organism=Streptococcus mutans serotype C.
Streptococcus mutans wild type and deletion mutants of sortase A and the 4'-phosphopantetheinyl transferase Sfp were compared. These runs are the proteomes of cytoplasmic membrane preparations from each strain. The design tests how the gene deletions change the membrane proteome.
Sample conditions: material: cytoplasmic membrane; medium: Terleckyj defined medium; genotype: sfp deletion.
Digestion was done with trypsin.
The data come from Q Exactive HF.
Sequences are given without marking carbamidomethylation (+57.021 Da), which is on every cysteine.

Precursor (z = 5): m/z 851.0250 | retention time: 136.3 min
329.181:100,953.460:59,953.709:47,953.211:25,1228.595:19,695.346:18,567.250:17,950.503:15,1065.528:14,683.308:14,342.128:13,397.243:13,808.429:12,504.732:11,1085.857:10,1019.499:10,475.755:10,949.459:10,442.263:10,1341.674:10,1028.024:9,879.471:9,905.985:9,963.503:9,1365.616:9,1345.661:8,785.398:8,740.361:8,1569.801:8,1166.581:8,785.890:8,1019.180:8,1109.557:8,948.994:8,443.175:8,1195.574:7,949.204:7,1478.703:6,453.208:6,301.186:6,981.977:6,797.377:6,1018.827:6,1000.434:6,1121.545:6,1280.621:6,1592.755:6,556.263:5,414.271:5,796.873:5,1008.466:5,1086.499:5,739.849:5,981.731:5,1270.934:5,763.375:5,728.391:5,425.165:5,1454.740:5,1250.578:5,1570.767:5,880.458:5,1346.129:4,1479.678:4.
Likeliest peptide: TNLLPEDTISLHDIEDLNYEDIKDLLYDAALKNYDR - 99%
Mods: none
Elemental formula: C188H292N46O66
Monoisotopic mass: 4250.0907 Da
Error: -0.5 ppm
Matched intensity: 51%
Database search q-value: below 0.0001
From protein: Protein translocase subunit SecA (secA, Q8DSF0)
Organism: Streptococcus mutans
Peaks accounted for: a3+ (301.19), b3+ (329.18), int(PED) (342.13), a4+ (414.27), b4+ (442.26), int(PEDT) (443.18), y3+ (453.21), y8++ (475.76), int(PEDTI) (556.26), y4+ (567.25), y5+ (695.35), y13++ (785.40), y6+ (808.43), y7+ (879.47), y15++ (905.99), y8+ (950.50), y16++ (963.50), y25+++ (1018.83), y17-NH3++ (1019.50), y17++ (1028.02), y9+ (1065.53), y18++ (1109.56), y19++ (1166.58), y10+ (1228.60), y21++ (1280.62), y11+ (1341.67), y12+ (1454.74), y13+ (1569.80)